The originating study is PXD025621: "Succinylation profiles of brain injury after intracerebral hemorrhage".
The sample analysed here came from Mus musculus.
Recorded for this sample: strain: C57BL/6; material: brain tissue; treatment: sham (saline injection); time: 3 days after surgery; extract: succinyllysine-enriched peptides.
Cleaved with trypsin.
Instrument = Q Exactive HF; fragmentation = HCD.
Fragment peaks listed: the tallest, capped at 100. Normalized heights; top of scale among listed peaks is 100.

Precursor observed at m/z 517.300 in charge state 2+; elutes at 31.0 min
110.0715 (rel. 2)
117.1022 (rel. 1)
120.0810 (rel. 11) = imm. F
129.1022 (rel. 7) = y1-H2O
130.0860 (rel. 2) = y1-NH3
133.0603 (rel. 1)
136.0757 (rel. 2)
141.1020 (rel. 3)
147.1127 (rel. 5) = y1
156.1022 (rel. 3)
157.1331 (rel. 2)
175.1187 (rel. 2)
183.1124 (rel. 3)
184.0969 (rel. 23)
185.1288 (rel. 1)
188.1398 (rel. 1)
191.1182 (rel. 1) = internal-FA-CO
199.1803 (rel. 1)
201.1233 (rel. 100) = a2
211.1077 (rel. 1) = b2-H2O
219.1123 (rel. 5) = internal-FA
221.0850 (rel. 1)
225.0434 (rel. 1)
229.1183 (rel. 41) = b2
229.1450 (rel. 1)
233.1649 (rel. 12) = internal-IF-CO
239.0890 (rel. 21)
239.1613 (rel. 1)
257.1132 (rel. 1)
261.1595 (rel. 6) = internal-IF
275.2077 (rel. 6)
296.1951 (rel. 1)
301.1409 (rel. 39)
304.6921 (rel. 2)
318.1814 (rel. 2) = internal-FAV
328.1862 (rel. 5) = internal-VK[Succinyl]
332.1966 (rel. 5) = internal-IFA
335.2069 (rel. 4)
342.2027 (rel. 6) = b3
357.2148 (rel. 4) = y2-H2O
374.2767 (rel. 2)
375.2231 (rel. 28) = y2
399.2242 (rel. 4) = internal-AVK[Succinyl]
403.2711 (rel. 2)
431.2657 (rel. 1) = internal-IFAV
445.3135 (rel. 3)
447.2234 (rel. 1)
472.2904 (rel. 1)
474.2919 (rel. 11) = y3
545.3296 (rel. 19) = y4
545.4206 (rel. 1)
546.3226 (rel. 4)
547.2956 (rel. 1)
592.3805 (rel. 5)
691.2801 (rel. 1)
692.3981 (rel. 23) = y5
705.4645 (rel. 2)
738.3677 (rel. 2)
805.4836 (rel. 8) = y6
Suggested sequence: DIIFAVK[Succinyl]K (prob. 99%)
Monoisotopic mass: 1032.5855 Da | Matched intensity: 67% | Protein: Pyruvate dehydrogenase E1 component subunit beta, mitochondrial (Pdhb, Q9D051) | Species: Mus musculus